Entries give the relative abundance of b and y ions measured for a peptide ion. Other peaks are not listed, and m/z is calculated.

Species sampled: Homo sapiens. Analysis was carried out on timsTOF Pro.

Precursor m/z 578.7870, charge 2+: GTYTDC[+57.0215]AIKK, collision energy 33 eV
275.208	21	y2
459.329	23	y4
538.214	19	b5
619.360	25	y5
734.387	7	y6
769.282	9	b7
835.434	100	y7
998.498	12	y8

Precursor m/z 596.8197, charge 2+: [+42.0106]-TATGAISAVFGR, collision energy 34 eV
373.172	24	b4
444.209	53	b5
478.277	36	y4
549.314	37	y5
557.293	16	b6
636.346	100	y6
749.430	14	y7
814.430	15	b9
820.468	74	y8
1049.574	18	y11

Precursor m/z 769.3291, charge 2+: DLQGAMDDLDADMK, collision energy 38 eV
357.177	94	b3
393.180	34	y3
414.198	69	b4
464.217	47	y4
485.235	56	b5
579.244	60	y5
616.276	58	b6
692.328	39	y6
807.355	100	y7
846.330	17	b8
922.382	51	y8
1053.423	64	y9
1124.460	57	y10
1181.481	42	y11